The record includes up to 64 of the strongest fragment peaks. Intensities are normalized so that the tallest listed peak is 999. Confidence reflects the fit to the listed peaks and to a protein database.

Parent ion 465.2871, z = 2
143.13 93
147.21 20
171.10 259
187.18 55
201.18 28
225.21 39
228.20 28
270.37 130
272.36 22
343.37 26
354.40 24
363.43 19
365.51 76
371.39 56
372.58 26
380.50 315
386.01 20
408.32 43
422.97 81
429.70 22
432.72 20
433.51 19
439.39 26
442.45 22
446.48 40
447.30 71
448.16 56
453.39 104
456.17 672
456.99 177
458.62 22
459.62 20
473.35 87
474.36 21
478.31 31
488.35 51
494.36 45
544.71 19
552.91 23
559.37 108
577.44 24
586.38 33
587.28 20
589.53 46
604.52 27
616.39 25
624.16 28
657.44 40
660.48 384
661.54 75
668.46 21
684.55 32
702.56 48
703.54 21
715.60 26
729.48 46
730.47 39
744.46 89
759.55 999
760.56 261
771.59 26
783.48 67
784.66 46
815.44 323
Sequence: AVVTAELVK, secure, 99%
Modifications: none | Elemental formula: C42H76N10O13 | Calculated monoisotopic mass: 928.5593 Da | Precursor error: +0.3 ppm | Intensity explained: 61% | Observed mass: 928.560 Da | Residues the ladder does not order: A1-V2, E6-L7
Fragment matches: y1 = 147.21; y4 = 488.35; y5 = 559.37; y6 = 660.48; y7 = 759.55; y7^2 = 380.50; b2 = 171.10; b3 = 270.37; b5 = 442.45; b7 = 684.55; b8 = 783.48; y2-H2O = 228.20; a2 = 143.13; p-H2O^2 = 456.17; y6 M+1 = 661.54; y7 M+1 = 760.56

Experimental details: Species listed for the study: Bathymodiolus thermophilus and Bathymodiolus azoricus. Sample conditions: material: gill tissue. Proteins were proteolysed with trypsin. Fragment tolerance: 0.5 m/z.